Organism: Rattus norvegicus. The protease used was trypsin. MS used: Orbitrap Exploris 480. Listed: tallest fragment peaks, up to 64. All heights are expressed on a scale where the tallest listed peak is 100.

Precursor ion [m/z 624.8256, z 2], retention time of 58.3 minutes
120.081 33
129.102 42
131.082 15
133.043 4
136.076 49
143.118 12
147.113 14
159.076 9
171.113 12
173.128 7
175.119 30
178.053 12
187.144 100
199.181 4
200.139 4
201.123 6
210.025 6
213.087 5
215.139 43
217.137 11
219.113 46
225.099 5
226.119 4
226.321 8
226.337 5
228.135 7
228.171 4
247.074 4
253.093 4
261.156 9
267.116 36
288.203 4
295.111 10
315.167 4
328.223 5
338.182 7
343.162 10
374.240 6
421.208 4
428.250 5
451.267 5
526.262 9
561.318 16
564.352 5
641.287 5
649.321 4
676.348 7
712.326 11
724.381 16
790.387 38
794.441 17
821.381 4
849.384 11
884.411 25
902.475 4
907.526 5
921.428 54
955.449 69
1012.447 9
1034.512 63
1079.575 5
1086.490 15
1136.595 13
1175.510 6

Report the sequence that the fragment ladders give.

Precursor at m/z 624.8256 and 2+, hence neutral mass 1247.637 Da.

y ladder (C-terminus first), start = water + proton (19.018):
y1 175.119: +156.101 = R
y2 288.203: +113.084 = L/I
y4 561.318: +273.115 = possibly C(+57.02) + L/I, or S + W (order not shown)
y5 676.348: +115.030 = D
y6 790.387: +114.039 = N
y7 921.428: +131.041 = M
y8 1034.512: +113.084 = L/I
MH+ exceeds the last y ion by 214.13, corresponding to possibly L/I + T (order not shown)

b series, read from the N-terminus, starting from a proton (1.007):
b2 215.139: +214.132 = possibly L/I + T (order not shown)
b3 328.223: +113.084 = L/I

Sequence with mass gaps: {214.132}LMND{273.115}LR. L is written for L/I.

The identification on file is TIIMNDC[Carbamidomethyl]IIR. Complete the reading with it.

TI weighs 214.132, for the gap of 214.132.
C[Carbamidomethyl]I weighs 273.115, for the gap of 273.115.
Peptide mass: 1247.637 Da (calculated).

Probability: 99%
Peak assignments:
m/z 175.119: y1
m/z 288.203: y2
m/z 561.318: y4
m/z 676.348: y5
m/z 790.387: y6
m/z 921.428: y7
m/z 1034.512: y8
m/z 215.139: b2
m/z 328.223: b3
m/z 187.144: a2
m/z 133.043: Imm-C(cam)
Another precursor seems to contribute: LGGDLGTYVINK (2+, m/z 625.34): y1 147.113, b2 171.113, b3 228.135, y2 261.156, b4 343.162, y3 374.240, y7 794.441, y8 907.526, y10 1079.575, y11 1136.595